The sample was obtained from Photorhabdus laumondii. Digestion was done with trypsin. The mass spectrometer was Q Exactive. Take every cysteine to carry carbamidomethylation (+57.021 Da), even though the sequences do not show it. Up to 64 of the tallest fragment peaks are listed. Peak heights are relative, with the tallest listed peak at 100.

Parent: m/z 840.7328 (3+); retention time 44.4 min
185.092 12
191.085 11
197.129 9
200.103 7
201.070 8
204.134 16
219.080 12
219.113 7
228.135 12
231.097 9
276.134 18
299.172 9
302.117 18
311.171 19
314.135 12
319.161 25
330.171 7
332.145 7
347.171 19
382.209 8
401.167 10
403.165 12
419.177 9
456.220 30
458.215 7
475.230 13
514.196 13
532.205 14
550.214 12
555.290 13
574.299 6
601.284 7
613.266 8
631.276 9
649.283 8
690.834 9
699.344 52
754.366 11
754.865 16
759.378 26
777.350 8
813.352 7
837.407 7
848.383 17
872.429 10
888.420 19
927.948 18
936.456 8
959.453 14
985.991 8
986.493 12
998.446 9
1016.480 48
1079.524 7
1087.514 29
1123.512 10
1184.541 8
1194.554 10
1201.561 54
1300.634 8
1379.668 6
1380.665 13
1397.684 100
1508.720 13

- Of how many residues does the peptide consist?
  Residues: 24.

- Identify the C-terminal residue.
  K, lysine.

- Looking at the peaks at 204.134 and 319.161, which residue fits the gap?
  The observed gap, 115.027, agrees with the residue mass of asparagine (N) with deamidation, 115.027.

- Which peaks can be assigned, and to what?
  - y2+ +GK, 204.134
- y3+ +N[Deamidated], 319.161
- y4+ +H, 456.220
- y5+ +V, 555.290
- y7+ +GF, 759.378
- y8+ +E, 888.420
- y9+ +A, 959.453
- y10+ +G, 1016.480
- y11+ +A, 1087.514
- y12+ +N, 1201.561
- y12++, 601.284
- y13+ +V, 1300.634
- y14+ +P, 1397.684
- y14++, 699.344
- y17++ +AFQ, 872.429
- y18++ +Q, 936.456
- y19++ +V, 985.991
- b2+ +MS, 219.080
- b5+ +TTE, 550.214
- b6+ +V, 649.283
- b7+ +Q, 777.350
- b8+ +A, 848.383
- b10+ +FQ, 1123.512
- y12-NH3+, 1184.541
- y14-H2O+, 1379.668
- y14-NH3+, 1380.665
- y14-NH3++, 690.834
- y15-NH3+, 1508.720
- y15-H2O++, 754.366
- y15-NH3++, 754.865
- y18-NH3++, 927.948
- b2-H2O+, 201.070
- b3-H2O+, 302.117
- b4-H2O+, 403.165
- b5-H2O+, 532.205
- b6-H2O+, 631.276
- a2+, 191.085
- int(PV), 197.129
- int(QA), 200.103
- int(AF), 219.113
- int(VQ), 228.135
- int(TE), 231.097
- int(FQ), 276.134
- int(VQA), 299.172
- int(PVN), 311.171
- int(TTE-H2O), 314.135
- int(TEV), 330.171
- int(TTE), 332.145
- int(QAF), 347.171
- int(PVNA), 382.209
- int(STTE), 419.177
- int(QAFQ), 475.230
- y19++ isotope, 986.493

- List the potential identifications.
  MSTTEVQAFQPVNAGAEGFVHN[Deamidated]GK (prob. 99%)

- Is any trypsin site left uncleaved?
  Missed cleavages: none.

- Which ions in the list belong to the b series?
  b2, b5, b6, b7, b8 and b10.